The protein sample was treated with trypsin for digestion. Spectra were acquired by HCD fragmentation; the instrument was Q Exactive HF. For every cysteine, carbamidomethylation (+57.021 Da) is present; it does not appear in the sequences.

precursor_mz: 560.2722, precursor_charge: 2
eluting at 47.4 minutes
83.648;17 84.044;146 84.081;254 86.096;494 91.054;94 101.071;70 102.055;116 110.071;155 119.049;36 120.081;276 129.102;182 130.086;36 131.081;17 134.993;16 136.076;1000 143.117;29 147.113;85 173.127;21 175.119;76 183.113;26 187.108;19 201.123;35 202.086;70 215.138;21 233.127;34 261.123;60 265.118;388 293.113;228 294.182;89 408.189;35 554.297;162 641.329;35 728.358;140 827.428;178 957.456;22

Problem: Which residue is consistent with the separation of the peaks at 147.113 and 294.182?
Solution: The interval measures 147.069 and matches phenylalanine (F), residue mass 147.068.

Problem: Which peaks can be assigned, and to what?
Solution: 147.113 (y1+), 294.182 (y2+), 554.297 (y4+), 641.329 (y5+), 728.358 (y6+), 827.428 (y7+), 293.113 (b2+), 129.102 (y1-H2O+), 130.086 (y1-NH3+), 265.118 (a2+), 187.108 (internal VS), 233.127 (internal PY-CO), 261.123 (internal PY), 408.189 (internal PYF), 84.044 (imm(E-H2O)), 84.081 (imm(K-NH3)), 102.055 (imm(E)), 120.081 (imm(F)), 136.076 (imm(Y))

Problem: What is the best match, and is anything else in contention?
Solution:
1. YEVSSPYFK 0.99

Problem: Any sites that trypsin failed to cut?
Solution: No site was missed.